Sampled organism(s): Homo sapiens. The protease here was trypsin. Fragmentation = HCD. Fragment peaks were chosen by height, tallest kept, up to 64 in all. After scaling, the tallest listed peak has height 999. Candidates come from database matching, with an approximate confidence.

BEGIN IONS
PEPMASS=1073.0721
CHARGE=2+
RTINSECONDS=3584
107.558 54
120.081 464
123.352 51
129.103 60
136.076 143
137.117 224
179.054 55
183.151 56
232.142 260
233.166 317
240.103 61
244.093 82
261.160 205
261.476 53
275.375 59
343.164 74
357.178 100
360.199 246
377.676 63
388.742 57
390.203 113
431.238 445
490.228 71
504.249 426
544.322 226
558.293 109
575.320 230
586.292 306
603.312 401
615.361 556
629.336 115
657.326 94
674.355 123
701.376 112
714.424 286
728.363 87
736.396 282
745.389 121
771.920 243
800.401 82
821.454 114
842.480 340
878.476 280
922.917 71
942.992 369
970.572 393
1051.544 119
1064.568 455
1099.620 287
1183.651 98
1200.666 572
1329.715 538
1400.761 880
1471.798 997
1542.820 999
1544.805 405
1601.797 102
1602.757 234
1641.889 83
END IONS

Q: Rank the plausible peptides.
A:
1. FLENVAAAETEKQVALAQGR (99%)

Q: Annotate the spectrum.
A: 1542.820 is y15 | 1471.798 is y14 | 1400.761 is y13 | 1200.666 is y11 | 615.361 is y6 | 1329.715 is y12 | 120.081 is immonium F | 1064.568 is parent-NH3^2 | 431.238 is y4 | 504.249 is b4 | 603.312 is b5 | 970.572 is y9 | 942.992 is y18^2 | 842.480 is y8 | 233.166 is a2 | 586.292 is b5-NH3 | 1099.620 is y10 | 714.424 is y7 | 736.396 is y14^2 | 878.476 is y17^2 | 232.142 is y2 | 360.199 is y3 | 771.920 is y15^2 | 575.320 is a5 | 544.322 is y5 | 261.160 is b2 | 674.355 is b6 | 745.389 is b7 | 821.454 is y16^2 | 390.203 is b3 | 1601.797 is b15 | 357.178 is internal LEN | 1183.651 is y11-NH3 | 657.326 is b6-NH3 | 728.363 is b7-NH3 | 1641.889 is y16 | 244.093 is internal EN | 343.164 is internal ENV

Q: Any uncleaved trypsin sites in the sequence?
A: 1; cleavage was missed after K12.